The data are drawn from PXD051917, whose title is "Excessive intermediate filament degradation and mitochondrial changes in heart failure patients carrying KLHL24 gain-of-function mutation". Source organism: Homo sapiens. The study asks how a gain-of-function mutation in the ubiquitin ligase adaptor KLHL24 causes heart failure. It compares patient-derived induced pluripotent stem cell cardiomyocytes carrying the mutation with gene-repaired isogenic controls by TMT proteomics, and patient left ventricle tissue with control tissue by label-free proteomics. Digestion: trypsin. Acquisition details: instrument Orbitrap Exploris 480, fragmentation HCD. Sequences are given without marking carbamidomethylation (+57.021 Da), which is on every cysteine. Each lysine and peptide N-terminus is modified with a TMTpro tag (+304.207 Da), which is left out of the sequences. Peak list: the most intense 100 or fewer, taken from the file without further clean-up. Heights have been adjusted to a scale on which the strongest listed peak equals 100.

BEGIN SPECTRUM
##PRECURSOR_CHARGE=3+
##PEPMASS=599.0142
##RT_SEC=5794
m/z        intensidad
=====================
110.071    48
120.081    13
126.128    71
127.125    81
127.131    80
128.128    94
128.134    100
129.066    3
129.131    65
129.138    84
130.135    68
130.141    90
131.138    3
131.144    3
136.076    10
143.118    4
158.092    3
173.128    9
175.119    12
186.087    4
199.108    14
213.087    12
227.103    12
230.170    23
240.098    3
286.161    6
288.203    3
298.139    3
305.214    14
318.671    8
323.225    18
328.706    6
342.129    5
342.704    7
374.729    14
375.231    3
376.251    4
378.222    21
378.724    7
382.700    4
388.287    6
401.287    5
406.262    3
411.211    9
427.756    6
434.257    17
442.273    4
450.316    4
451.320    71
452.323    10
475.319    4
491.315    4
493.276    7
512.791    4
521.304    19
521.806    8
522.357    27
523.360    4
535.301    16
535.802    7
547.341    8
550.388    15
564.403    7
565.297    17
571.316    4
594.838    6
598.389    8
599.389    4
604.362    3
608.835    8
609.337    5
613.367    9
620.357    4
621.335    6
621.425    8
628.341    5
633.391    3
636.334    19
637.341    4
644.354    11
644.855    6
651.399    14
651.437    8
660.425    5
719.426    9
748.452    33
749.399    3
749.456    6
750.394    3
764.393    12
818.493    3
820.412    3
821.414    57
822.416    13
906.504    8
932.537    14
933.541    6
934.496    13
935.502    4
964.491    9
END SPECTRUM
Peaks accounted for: 451.320 = y1 +K, 522.357 = y2 +A, 651.399 = y3 +E, 748.452 = y4 +P, 374.729 = y4^2, 434.257 = b1 +E, 565.297 = b2 +M, 636.334 = b3 +A, 764.393 = b4 +Q, 821.414 = b5 +G, 934.496 = b6 +L, 633.391 = y3-H2O, 406.262 = a1, 906.504 = a6, 298.139 = internal-PEA, 305.214 = intact tag, 126.128 = reporter, 127.125 = reporter, 127.131 = reporter, 128.128 = reporter, 128.134 = reporter, 129.131 = reporter, 129.138 = reporter, 130.135 = reporter, 130.141 = reporter, 131.138 = reporter, 131.144 = reporter, 375.231 = y4^2 isotope, 452.323 = y1 isotope, 523.360 = y2 isotope, 637.341 = b3 isotope, 749.456 = y4 isotope, 822.416 = b5 isotope, 935.502 = b6 isotope
Candidates, best first: {"EMAQGLLPEAK": "99%"}
Modified residues: only the fixed ones
Monoisotopic mass: 1794.0207 Da
Error: +0.1 ppm
Backbone bonds with an ion: 10 of 10
Protein's organism: Homo sapiens
Measured neutral mass: 1794.021 Da